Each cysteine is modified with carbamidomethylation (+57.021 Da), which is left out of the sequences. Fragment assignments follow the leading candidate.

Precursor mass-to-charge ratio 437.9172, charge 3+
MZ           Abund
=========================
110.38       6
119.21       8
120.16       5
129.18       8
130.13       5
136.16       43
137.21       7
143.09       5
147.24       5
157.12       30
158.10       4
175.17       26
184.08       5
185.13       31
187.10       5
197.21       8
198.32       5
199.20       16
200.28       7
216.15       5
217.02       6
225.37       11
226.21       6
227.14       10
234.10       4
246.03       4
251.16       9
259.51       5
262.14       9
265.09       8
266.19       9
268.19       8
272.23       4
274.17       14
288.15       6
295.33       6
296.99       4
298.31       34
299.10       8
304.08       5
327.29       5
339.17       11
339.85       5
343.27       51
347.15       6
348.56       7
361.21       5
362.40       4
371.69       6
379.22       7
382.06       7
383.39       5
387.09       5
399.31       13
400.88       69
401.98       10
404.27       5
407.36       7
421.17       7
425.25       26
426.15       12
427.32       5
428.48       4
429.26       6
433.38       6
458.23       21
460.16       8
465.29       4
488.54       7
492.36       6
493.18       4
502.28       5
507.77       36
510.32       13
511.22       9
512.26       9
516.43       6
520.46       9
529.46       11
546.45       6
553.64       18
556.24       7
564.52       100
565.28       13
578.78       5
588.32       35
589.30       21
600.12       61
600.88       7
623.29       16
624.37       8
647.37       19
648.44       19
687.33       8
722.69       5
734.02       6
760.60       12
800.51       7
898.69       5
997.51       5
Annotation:
157.12 → a2 or y1-H2O
175.17 → y1
185.13 → b2
298.31 → b3
339.17 → y9+++
343.27 → y6++
400.88 → y7++
458.23 → y8++
507.77 → y9++
512.26 → b5
529.46 → y5
564.52 → y10++
600.12 → y11++
800.51 → y7
Proposed sequence: LALVDDRPGVTR (99%)
Elemental formula: C56H98N18O18; Calculated mass: 1310.7306 Da; Precursor mass error: -0.7 ppm; Bond coverage: 8 of 11; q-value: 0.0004; From protein: GTPase Der (engA, A0A1S1P018); Position in protein: 28-39; Taxon: Methylorubrum extorquens; Observed mass: 1310.730 Da

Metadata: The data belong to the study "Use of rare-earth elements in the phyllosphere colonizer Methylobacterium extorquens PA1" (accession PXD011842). Source organism: Methylorubrum extorquens PA1. Sample conditions: strain: PA1; material: bacterial cells. Proteins were digested with trypsin. Note that the data were acquired on Orbitrap Fusion with HCD fragmentation. Fragments were measured at unit resolution, so match them within 0.5 m/z.